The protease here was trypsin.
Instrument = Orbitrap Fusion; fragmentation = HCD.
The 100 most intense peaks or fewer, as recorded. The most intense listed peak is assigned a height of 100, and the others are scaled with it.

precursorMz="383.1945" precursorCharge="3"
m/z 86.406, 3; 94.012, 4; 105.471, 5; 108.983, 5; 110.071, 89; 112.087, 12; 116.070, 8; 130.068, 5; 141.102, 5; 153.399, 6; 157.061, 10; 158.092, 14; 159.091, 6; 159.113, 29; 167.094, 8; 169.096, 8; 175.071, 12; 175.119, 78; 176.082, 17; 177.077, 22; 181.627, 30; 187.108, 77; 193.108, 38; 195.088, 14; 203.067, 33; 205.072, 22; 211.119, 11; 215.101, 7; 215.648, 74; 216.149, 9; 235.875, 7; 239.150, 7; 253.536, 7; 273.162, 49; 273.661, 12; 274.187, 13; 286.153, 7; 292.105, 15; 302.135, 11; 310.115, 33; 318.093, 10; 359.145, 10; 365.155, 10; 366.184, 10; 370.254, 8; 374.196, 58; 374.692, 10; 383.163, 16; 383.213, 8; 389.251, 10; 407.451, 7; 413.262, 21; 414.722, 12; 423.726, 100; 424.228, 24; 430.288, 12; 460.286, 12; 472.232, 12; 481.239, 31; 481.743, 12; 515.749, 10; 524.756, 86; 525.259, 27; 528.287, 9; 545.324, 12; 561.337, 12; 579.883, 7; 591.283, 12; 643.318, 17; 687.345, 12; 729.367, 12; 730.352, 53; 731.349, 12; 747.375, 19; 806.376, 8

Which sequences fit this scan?
VSDVSDDVRR
Match confidence: 99%

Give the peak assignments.
m/z 175.119: y1
m/z 430.288: y3
m/z 215.648: y3++
m/z 273.162: y4++
m/z 747.375: y6
m/z 374.196: y6++
m/z 423.726: y7++
m/z 481.239: y8++
m/z 524.756: y9++
m/z 187.108: b2
m/z 302.135: b3
m/z 158.092: y1-NH3
m/z 413.262: y3-NH3
m/z 528.287: y4-NH3
m/z 643.318: y5-NH3
m/z 729.367: y6-H2O
m/z 730.352: y6-NH3
m/z 414.722: y7-H2O++
m/z 472.232: y8-H2O++
m/z 515.749: y9-H2O++
m/z 169.096: b2-H2O
m/z 159.113: a2
m/z 175.071: int(SD-CO)
m/z 203.067: int(SD)
m/z 215.101: int(DV)
m/z 318.093: int(SDD)
m/z 112.087: Imm-R-NH3
m/z 216.149: y3++ isotope
m/z 273.661: y4++ isotope
m/z 424.228: y7++ isotope
m/z 481.743: y8++ isotope
m/z 525.259: y9++ isotope
m/z 731.349: y6-NH3 isotope

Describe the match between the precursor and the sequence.
The deviation from the calculated m/z of 383.1949 is -1.1 ppm.

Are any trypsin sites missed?
Missed cleavage count: 1; located after R9.

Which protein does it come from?
26S proteasome non-ATPase regulatory subunit 1 homolog A (RPN2A, O48844), residues 617 to 626; number of other genes with the same peptide: 5.

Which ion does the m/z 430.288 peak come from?
The peak at m/z 430.288 is assigned to y3, which represents the last 3 residues (VRR), charge 1+.